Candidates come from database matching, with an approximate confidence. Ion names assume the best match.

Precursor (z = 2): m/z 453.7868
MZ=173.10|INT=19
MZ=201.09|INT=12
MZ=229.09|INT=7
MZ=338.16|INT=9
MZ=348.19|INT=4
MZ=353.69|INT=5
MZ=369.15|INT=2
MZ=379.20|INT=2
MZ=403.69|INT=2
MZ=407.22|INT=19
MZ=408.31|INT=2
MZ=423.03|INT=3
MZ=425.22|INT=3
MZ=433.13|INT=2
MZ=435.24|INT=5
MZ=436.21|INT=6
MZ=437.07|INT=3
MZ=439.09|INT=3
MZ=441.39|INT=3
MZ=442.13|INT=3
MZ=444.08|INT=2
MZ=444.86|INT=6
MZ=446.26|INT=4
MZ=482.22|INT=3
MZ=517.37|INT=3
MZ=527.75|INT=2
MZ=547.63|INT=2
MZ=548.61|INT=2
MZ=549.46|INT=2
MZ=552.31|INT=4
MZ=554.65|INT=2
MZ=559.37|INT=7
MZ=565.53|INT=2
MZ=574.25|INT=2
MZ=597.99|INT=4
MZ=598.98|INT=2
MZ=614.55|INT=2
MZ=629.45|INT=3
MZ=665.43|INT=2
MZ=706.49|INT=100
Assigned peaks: {"446.26": "y4", "559.37": "y5 +I", "706.49": "y6 +F", "353.69": "y6^2", "201.09": "b2 +SI", "348.19": "b3 +F", "574.25": "b5 +IL", "173.10": "a2", "444.86": "precursor-H2O^2"}
Interpretation: SIFILVSK (high)
Chemical formula: C44H75N9O11
Calculated monoisotopic mass: 905.5586 Da
Intensity explained: 59%
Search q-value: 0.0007
From protein: Glucose-6-phosphate isomerase (pgi, A0A1M5WR47)
Species: Butyrivibrio fibrisolvens
Order taken from the database: S1-I2, V6-K8

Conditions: Sample conditions: medium: YCFA medium. The protease here was trypsin. Which fragmentation method? CID. Low-resolution MS/MS; allow 0.5 m/z on fragment masses.